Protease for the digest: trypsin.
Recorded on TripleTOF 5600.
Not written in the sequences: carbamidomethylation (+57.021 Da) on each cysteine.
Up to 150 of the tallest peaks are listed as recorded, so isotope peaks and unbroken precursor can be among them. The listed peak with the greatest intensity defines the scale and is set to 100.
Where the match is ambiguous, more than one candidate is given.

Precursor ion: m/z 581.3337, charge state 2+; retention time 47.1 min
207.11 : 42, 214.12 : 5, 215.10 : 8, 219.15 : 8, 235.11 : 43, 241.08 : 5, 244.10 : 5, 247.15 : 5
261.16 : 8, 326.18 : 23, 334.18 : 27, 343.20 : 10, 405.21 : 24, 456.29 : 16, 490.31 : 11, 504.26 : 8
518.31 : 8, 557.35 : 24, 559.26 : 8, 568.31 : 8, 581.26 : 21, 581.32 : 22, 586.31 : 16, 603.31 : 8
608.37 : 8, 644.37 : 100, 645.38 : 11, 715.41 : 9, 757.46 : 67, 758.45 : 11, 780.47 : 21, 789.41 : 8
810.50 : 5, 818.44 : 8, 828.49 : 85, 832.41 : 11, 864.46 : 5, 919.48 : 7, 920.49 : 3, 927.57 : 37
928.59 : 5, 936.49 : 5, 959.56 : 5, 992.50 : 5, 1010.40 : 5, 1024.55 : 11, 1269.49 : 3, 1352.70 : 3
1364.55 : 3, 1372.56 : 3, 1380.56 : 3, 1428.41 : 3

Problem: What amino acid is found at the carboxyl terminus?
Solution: R, that is, arginine.

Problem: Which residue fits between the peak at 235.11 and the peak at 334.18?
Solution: gap=99.07; residue=valine (V); residue mass=99.07

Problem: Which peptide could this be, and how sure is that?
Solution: AYVAISTIPAR - secure, 99%

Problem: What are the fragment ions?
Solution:
207.11,a2
235.11,b2
326.18,y3-NH3
334.18,b3
405.21,b4
456.29,y4
557.35,y5
644.37,y6
757.46,y7
810.50,y8-H2O
828.49,y8
927.57,y9